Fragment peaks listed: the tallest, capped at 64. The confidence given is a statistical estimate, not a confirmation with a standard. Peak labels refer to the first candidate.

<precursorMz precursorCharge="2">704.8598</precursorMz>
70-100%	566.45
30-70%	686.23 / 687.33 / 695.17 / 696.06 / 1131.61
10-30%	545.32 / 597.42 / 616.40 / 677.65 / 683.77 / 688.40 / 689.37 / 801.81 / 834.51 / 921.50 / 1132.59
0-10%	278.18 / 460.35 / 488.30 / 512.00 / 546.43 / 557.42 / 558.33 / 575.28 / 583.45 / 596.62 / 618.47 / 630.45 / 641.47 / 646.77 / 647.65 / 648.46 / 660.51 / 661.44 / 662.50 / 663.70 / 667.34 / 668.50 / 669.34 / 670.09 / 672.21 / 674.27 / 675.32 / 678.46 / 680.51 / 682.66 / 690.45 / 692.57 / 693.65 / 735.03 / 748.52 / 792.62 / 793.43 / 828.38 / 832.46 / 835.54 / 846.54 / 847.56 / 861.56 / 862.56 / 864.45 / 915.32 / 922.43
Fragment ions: y5 545.32, y6 616.40, y8 834.51, y9 921.50, y11 1131.61, y11(2+) 566.45, b2 278.18, b4 488.30, b5 575.28, b8 864.45, b8-H2O 846.54, a4 460.35, b5-H2O or y11-H2O(2+) 557.42, y5 M+1 546.43, y8 M+1 835.54, y9 M+1 922.43, y11 M+1 1132.59
Best candidate: YNPISMSAPSTLK
Assignment confidence: 90%
Elemental formula: C62H101N15O20S
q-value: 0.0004
Neutral mass: 1407.705 Da

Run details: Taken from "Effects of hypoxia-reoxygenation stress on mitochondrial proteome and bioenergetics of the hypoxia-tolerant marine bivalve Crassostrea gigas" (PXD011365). Organism(s): Magallana gigas. Sample details: material: gill mitochondria; extract: phosphoprotein-enriched mitochondrial proteins. The proteins underwent trypsin digestion. Low-resolution MS/MS; allow 0.5 m/z on fragment masses.